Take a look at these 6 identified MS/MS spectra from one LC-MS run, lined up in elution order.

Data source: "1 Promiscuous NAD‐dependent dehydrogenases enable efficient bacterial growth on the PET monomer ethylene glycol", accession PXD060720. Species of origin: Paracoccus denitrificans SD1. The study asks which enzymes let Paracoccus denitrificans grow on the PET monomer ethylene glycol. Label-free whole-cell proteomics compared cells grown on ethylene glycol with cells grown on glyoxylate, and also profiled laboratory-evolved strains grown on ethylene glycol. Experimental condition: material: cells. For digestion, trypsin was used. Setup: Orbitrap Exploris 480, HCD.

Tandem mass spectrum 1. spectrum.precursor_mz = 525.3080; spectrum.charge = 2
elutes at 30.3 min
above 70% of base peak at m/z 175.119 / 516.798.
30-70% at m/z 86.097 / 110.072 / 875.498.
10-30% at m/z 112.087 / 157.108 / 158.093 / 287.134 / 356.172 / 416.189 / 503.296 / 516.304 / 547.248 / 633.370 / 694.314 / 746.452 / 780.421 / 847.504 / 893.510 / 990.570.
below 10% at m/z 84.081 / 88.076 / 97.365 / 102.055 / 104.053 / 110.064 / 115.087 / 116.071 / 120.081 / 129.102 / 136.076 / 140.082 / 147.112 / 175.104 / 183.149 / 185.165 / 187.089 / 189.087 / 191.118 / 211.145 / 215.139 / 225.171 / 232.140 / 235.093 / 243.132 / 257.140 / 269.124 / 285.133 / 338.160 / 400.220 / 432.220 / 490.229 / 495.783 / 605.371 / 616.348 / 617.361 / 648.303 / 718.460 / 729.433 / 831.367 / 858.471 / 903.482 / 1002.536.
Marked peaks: 86.097 -> imm(L/I), 102.055 -> imm(E), 112.087 -> imm(R-NH3), 136.076 -> imm(Y), 157.108 -> y1-H2O, 158.093 -> y1-NH3, 175.119 -> y1, 215.139 -> internal IE-CO, 243.132 -> internal IE, 287.134 -> y2-NH3, 400.220 -> y3-NH3, 516.304 -> p-H2O^2+, 516.798 -> p-NH3^2+, 616.348 -> b5-NH3, 617.361 -> y5, 633.370 -> b5, 718.460 -> a6, 729.433 -> b6-NH3, 746.452 -> b6, 780.421 -> y6, 847.504 -> a7, 858.471 -> b7-NH3, 875.498 -> b7, 893.510 -> y7
Best candidate: RLYTVIER
Chance of being right: 99%
Mods: none | Formula: C47H80N14O13 | Mass error: -1.4 ppm | Taxon: Paracoccus denitrificans | Neutral mass: 1048.601 Da

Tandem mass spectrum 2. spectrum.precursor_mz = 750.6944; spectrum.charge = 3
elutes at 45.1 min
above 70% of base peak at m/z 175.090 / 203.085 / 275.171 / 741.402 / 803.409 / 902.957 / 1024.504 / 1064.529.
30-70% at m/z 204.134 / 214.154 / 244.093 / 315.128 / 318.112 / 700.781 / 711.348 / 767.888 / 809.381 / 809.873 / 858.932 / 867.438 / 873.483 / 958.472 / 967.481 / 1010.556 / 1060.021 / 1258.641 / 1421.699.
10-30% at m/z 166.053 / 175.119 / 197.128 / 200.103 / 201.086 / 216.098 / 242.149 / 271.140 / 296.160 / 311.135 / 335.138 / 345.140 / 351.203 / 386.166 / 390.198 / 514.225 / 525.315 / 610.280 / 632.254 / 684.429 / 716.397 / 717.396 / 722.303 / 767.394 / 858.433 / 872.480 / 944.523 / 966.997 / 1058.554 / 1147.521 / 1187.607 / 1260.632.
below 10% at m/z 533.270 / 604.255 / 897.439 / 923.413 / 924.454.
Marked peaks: 175.090 -> a2, 200.103 -> internal QA, 201.086 -> internal AE, 203.085 -> b2, 204.134 -> y2, 216.098 -> internal DQ-CO, 242.149 -> internal ALG, 244.093 -> internal DQ, 271.140 -> internal AQA, 275.171 -> y3, 315.128 -> internal ADQ, 318.112 -> b3, 386.166 -> internal ADQA, 390.198 -> y4, 711.348 -> y14^2+, 767.394 -> y7, 767.888 -> y15^2+, 803.409 -> y16^2+, 858.433 -> y17-H2O^2+, 858.932 -> y17-NH3^2+, 867.438 -> y17^2+, 902.957 -> y18^2+, 958.472 -> y19-NH3^2+, 967.481 -> y9, 1024.504 -> y20^2+, 1060.021 -> y21^2+, 1064.529 -> y10, 1421.699 -> y14
Best candidate: MADQAQALGGDKPAETYLDAGK
Chance of being right: 99%
Mods: none | Formula: C95H152N26O35S | Mass error: -0.9 ppm | Taxon: Paracoccus denitrificans | Neutral mass: 2249.061 Da

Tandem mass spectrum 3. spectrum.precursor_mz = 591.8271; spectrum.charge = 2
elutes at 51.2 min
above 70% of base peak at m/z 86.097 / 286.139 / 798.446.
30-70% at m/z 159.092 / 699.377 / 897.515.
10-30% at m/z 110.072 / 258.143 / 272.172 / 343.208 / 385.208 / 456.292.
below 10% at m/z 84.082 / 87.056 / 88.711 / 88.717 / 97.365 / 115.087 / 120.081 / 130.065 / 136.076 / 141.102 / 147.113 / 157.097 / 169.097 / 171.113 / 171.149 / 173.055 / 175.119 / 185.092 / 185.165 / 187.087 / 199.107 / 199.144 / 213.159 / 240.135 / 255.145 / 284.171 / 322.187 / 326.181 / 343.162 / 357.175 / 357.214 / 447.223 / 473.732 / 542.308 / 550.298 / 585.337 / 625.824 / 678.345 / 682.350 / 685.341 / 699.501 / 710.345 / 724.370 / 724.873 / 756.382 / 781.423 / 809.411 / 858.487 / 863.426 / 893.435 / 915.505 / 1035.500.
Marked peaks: 86.097 -> imm(L/I), 87.056 -> imm(N), 141.102 -> internal AP-CO, 169.097 -> internal AP, 171.113 -> internal GL, 171.149 -> internal VV-CO, 173.055 -> b2, 175.119 -> y1, 185.165 -> internal LV-CO, 199.144 -> internal VV, 213.159 -> internal LV, 255.145 -> y2-NH3, 258.143 -> a3, 272.172 -> y2, 286.139 -> b3, 326.181 -> y3-NH3, 343.162 -> internal VNE, 343.208 -> y3, 357.175 -> internal NEI, 357.214 -> a4, 385.208 -> b4, 456.292 -> y4, 585.337 -> y5, 682.350 -> y6-NH3, 699.377 -> y6, 781.423 -> y7-NH3, 798.446 -> y7, 897.515 -> y8
Best candidate: DGLVVNEIAPR
Chance of being right: 99%
Mods: none | Formula: C51H87N15O17 | Mass error: -0.7 ppm | Taxon: Paracoccus denitrificans | Neutral mass: 1181.640 Da
Apparently also in the isolation window: IAHPMAGANTAWVPSPTAATLHATHYHK [z=5] - 147.113 -> y1, 284.171 -> y2, 322.187 -> b3, 685.341 -> y5, 756.382 -> y6, 893.435 -> y7, 1035.500 -> b11

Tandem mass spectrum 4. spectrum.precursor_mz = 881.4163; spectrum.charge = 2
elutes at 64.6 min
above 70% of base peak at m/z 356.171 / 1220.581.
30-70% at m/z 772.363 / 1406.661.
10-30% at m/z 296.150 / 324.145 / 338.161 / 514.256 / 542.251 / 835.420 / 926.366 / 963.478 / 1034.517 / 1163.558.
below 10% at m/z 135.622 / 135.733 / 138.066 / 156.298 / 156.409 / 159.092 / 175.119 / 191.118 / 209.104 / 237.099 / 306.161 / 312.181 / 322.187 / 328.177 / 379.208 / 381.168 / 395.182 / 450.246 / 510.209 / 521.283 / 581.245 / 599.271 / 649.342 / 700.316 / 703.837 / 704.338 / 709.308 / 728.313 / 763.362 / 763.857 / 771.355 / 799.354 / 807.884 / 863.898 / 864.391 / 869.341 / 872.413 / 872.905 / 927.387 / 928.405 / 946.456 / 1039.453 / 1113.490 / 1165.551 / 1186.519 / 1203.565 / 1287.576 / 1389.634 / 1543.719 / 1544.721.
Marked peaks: 159.092 -> imm(W), 175.119 -> y1, 191.118 -> a2, 209.104 -> internal AH, 296.150 -> internal HW-CO, 322.187 -> y2, 324.145 -> internal HW, 328.177 -> a3, 338.161 -> b3-H2O, 356.171 -> b3, 379.208 -> y3, 381.168 -> internal HWG, 395.182 -> internal AHW, 450.246 -> y4, 510.209 -> internal HWGE, 514.256 -> a4, 521.283 -> y5, 542.251 -> b4, 599.271 -> b5, 649.342 -> y6, 700.316 -> a6, 703.837 -> y12^2+, 704.338 -> y12^2+ iso1, 728.313 -> b6, 763.362 -> y13-H2O^2+, 763.857 -> y13-NH3^2+, 771.355 -> a7, 772.363 -> y13^2+, 799.354 -> b7, 807.884 -> y14^2+, 835.420 -> y7, 872.413 -> p-H2O^2+, 872.905 -> p-NH3^2+, 946.456 -> y8-NH3, 963.478 -> y8, 1034.517 -> y9, 1113.490 -> b9, 1163.558 -> y10, 1220.581 -> y11, 1389.634 -> y12-NH3, 1406.661 -> y12, 1543.719 -> y13, 1544.721 -> y13 iso1
Best candidate: FAHWGEAQWQAAGFR
Chance of being right: 99%
Mods: none | Formula: C83H108N24O20 | Mass error: +0.5 ppm | Taxon: Paracoccus denitrificans | Neutral mass: 1760.818 Da

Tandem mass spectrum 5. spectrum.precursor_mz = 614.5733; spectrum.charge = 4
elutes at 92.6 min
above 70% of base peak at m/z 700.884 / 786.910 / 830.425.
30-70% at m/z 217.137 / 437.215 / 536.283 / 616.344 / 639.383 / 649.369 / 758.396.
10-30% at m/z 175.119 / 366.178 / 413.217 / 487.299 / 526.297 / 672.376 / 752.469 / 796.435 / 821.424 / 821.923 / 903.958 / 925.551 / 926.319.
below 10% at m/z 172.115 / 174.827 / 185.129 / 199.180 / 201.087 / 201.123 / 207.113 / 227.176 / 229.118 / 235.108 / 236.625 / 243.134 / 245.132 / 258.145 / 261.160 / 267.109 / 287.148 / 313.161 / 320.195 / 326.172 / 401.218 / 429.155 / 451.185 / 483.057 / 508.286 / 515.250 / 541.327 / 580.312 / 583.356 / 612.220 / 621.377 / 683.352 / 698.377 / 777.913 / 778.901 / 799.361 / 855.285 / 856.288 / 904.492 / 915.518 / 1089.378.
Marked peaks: 175.119 -> y1, 185.129 -> internal AL, 201.087 -> internal EA, 201.123 -> a2, 207.113 -> internal FS-CO, 229.118 -> b2, 235.108 -> internal FS, 261.160 -> internal LF, 366.178 -> b3, 437.215 -> b4, 487.299 -> y4, 508.286 -> a5, 536.283 -> b5, 541.327 -> y9^2+, 616.344 -> y5, 649.369 -> b6, 672.376 -> y11^2+, 698.377 -> y6-NH3, 700.884 -> y12^2+, 758.396 -> y13^2+, 786.910 -> y14^2+, 796.435 -> b7, 821.424 -> y15-H2O^2+, 821.923 -> y15-H2O^2+ iso1, 830.425 -> y15^2+, 903.958 -> y16^2+, 925.551 -> y8
Best candidate: LDHAVLFSGDGDFRPLVEALQR
Chance of being right: 99%
Mods: none | Formula: C110H171N31O33 | Mass error: -0.6 ppm | Taxon: Paracoccus denitrificans | Neutral mass: 2454.264 Da

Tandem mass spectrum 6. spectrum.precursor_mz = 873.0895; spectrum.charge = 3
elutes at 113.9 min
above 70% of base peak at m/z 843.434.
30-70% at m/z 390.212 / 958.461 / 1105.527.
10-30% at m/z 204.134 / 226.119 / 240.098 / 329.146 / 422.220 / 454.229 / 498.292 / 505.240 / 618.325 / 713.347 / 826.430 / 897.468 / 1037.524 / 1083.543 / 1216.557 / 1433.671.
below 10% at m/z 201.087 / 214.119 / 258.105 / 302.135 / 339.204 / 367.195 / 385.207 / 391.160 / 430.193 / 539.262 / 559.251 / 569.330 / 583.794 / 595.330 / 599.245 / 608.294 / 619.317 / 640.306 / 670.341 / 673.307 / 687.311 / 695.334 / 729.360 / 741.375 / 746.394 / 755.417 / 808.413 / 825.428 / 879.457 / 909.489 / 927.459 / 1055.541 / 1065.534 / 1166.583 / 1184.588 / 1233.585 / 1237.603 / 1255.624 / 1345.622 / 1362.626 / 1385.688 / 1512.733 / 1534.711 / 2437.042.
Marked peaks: 201.087 -> internal AE, 204.134 -> y2, 214.119 -> b3, 226.119 -> internal PQ, 302.135 -> internal TAE, 329.146 -> b4, 339.204 -> internal PQL, 385.207 -> internal PSSL, 390.212 -> y3, 391.160 -> internal QFD, 422.220 -> y7^2+, 430.193 -> internal TAEQ, 454.229 -> internal DPQL, 498.292 -> internal PSSLI, 505.240 -> y4, 569.330 -> internal PSSLIA, 608.294 -> y10-H2O^2+, 618.325 -> y5, 640.306 -> internal PQLDW, 673.307 -> y11-NH3^2+, 695.334 -> b8-H2O, 713.347 -> b8, 729.360 -> y6-NH3, 808.413 -> b9-H2O, 825.428 -> y7-H2O, 826.430 -> b9, 843.434 -> y7, 879.457 -> b10-H2O, 897.468 -> b10, 958.461 -> y8, 1065.534 -> b11-H2O, 1083.543 -> b11, 1105.527 -> y9, 1166.583 -> b12-H2O, 1184.588 -> b12, 1216.557 -> y10-NH3, 1233.585 -> y10, 1237.603 -> b13-H2O, 1255.624 -> b13, 1345.622 -> y11-NH3, 1362.626 -> y11, 1433.671 -> y12, 1512.733 -> b15, 1534.711 -> y13
Best candidate: GVGDPSSLIAWTAEQFDPQLDWGK
Chance of being right: 99%
Mods: none | Formula: C119H173N29O38 | Mass error: -1.1 ppm | Taxon: Paracoccus denitrificans | Neutral mass: 2616.247 Da